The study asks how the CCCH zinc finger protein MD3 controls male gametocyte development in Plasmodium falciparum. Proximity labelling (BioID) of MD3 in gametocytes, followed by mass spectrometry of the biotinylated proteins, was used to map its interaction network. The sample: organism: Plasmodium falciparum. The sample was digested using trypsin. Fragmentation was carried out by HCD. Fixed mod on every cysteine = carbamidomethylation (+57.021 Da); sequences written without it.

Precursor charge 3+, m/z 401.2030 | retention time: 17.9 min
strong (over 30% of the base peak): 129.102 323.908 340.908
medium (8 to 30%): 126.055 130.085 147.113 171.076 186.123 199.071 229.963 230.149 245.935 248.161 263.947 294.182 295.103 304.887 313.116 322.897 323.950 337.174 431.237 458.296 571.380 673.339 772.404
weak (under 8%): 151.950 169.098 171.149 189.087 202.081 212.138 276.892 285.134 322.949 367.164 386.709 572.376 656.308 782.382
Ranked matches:
- ESNVVNQHFK [confident, 99%]
Elemental formula: C52H80N16O17
Calculated mass: 1200.5887 Da
Precursor error: -1.3 ppm
Share of listed intensity explained: 31%
Cleavages seen: 5 of 9
Explained peaks: 147.113 is y1; 294.182 is y2; 431.237 is y3; 673.339 is y5; 337.174 is y5++; 772.404 is y6; 386.709 is y6++; 129.102 is y1-H2O; 130.085 is y1-NH3; 656.308 is y5-NH3; 199.071 is b2-H2O; 313.116 is b3-H2O; 189.087 is a2